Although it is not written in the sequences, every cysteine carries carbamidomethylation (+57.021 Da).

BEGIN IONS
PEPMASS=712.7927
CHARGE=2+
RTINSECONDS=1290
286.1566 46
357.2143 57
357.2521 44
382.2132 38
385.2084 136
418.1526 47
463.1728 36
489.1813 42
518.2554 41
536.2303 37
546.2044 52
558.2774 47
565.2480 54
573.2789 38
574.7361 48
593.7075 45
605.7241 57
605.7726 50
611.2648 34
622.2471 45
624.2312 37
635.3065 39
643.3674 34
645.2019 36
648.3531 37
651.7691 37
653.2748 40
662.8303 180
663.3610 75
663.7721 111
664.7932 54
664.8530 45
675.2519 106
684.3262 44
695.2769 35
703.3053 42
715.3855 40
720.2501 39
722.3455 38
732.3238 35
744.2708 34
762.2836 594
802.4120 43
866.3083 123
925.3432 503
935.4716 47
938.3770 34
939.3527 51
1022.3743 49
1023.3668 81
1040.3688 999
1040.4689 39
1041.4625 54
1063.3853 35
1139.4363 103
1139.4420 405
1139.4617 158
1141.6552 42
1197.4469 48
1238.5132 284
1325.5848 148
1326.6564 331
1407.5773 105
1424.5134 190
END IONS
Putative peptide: GEVVDYSEQY(+79.97)R (secure)
Formula: C58H86N15O25P | Calculated mass: 1423.5657 Da | Bond coverage: 8 of 10 | Protein match: Histone acetyltransferase KAT6A (KAT6A, Q92794) | Location: 428-438 | Protein's organism: Homo sapiens | Measured neutral mass: 1423.571 Da | Order not shown by the fragments: G1-E2, Y10-R11
Fragment assignments:
- y2, 418.15
- y3, 546.20
- y4, 675.25
- y5, 762.28
- y6, 925.34
- y6^2, 463.17
- y7, 1040.37
- y8, 1139.44
- y9, 1238.51
- b4, 385.21
- y5-18, 744.27
- y7-18, 1022.37
- b7-18, 732.32
- a4, 357.21

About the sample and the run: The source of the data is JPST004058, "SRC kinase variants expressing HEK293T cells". Organism of origin: Homo sapiens. Recorded for this sample: strain: HEK293T; material: cell lysate; extract: TiO2 phosphopeptide enrichment. The proteins underwent trypsin digestion.